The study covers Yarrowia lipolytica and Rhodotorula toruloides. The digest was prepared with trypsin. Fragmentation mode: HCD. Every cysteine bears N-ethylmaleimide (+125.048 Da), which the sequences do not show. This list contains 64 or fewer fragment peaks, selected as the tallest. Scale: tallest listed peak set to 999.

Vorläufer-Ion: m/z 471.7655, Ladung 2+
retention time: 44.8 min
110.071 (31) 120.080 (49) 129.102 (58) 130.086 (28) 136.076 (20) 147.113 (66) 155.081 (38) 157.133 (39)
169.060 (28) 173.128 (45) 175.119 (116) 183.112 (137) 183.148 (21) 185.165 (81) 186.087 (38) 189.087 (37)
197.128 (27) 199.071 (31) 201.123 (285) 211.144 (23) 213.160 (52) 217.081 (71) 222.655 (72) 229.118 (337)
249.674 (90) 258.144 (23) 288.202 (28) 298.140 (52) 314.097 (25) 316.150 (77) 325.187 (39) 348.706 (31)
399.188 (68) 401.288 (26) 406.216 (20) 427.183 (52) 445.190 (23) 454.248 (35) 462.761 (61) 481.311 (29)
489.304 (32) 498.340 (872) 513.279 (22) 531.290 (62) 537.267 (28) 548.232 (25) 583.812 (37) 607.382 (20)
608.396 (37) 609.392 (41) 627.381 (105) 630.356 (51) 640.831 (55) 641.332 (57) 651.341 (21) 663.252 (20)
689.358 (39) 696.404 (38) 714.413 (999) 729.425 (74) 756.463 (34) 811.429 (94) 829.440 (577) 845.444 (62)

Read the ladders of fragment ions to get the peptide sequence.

Converting the precursor at m/z 471.7655 (2+) to neutral mass gives 941.516 Da.

With water plus a proton (19.018) as the starting point, the y ladder from the C-terminus reads:
y1 175.119: +156.101 = R
y2 288.202: +113.083 = L/I
y3 401.288: +113.086 = L/I
y4 498.340: +97.052 = P
y5 627.381: +129.041 = E
y6 714.413: +87.032 = S
y7 829.440: +115.027 = D
Last y ion to MH+: 113.08 = L/I

b series from the N-terminal end, starting value H+ (1.007):
b2 229.118: +228.111 = possibly D + L/I, or E + V, or M + P (order not shown)
b3 316.150: +87.032 = S
b4 445.190: +129.040 = E

Peptide match LDSEPLLR; calc. mass 941.518 Da. The masses do not tell L from I, so that choice is not read from the ladders.

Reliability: 99%
Peak annotations: 175.119 = y1+; 183.148 = internal PL-CO; 189.087 = internal SE-CO; 199.071 = internal SE-H2O; 201.123 = a2+; 211.144 = internal PL; 217.081 = internal SE; 229.118 = b2+; 249.674 = y4++; 288.202 = y2+; 298.140 = b3-H2O+; 316.150 = b3+; 348.706 = y6-H2O++; 401.288 = y3+; 406.216 = y7-H2O++; 427.183 = b4-H2O+; 445.190 = b4+; 462.761 = precursor-H2O++; 481.311 = y4-NH3+; 498.340 = y4+; 627.381 = y5+; 696.404 = y6-H2O+; 714.413 = y6+; 811.429 = y7-H2O+; 829.440 = y7+